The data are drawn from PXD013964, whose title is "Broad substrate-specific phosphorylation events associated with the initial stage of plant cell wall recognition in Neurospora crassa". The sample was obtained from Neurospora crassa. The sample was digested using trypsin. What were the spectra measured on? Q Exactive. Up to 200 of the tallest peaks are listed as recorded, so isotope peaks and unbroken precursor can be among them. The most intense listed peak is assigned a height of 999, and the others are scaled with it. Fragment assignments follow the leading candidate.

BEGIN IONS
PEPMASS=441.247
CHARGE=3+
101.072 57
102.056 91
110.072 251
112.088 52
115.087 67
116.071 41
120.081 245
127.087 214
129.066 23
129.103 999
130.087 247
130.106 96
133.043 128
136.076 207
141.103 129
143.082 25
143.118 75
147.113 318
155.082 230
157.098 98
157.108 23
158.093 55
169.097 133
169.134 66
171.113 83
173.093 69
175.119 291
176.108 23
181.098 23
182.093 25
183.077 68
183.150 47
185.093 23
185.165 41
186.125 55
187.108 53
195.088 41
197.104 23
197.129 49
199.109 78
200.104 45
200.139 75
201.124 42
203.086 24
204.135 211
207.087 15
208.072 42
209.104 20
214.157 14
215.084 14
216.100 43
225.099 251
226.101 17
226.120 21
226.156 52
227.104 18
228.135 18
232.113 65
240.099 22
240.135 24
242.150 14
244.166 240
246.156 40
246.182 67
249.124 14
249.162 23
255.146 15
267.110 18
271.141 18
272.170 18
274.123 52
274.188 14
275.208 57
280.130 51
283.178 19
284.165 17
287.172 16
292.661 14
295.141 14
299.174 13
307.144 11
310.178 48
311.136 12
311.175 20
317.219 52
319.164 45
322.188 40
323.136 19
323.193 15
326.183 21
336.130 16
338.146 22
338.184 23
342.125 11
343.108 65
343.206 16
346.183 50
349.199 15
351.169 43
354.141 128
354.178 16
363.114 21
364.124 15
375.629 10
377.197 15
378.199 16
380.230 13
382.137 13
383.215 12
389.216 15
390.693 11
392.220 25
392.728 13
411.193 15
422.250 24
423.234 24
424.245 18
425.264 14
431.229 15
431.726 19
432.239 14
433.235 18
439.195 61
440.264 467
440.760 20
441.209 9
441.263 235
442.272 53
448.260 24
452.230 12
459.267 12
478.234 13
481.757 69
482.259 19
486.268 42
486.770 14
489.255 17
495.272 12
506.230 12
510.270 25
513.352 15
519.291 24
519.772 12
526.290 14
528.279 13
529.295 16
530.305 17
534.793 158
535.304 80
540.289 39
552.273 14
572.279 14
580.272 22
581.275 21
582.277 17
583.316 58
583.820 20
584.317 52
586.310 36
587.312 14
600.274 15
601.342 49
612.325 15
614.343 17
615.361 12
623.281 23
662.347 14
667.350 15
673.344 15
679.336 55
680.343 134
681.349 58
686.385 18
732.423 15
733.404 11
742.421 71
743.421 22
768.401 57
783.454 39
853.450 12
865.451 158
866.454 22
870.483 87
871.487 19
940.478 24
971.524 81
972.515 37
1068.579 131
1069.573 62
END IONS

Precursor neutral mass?
Result 1320.719 Da; calc: (m/z − 1.00728) × 3.

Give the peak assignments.
147.113 (y(1) +K), 204.135 (y(2) +G), 319.164 (y(3) +D), 432.239 (y(4) +I), 529.295 (y(5) +P), 343.206 (y(6)^2+ +R), 742.421 (y(7) +G), 870.483 (y(8) +Q), 971.524 (y(9) +T), 486.268 (y(9)^2+), 1068.579 (y(10) +P), 534.793 (y(10)^2+), 583.316 (y(11)^2+ +P), 389.216 (y(11)^3+), 157.098 (b(2) +VG), 130.087 (y(1)-NH3), 186.125 (y(2)-H2O), 187.108 (y(2)-NH3), 853.450 (y(8)-NH3), 129.103 (a(2)), 226.156 (a(3)), 540.289 (int. PTQGR), 101.072 (imm Q), 112.088 (imm R-NH3), 130.106 (a(2) M+1), 486.770 (y(9)^2+ M+1), 583.820 (y(11)^2+ M+1), 743.421 (y(7) M+1), 871.487 (y(8) M+1), 1069.573 (y(10) M+1)

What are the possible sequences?
1. VGPPTQGRPIDGK, confident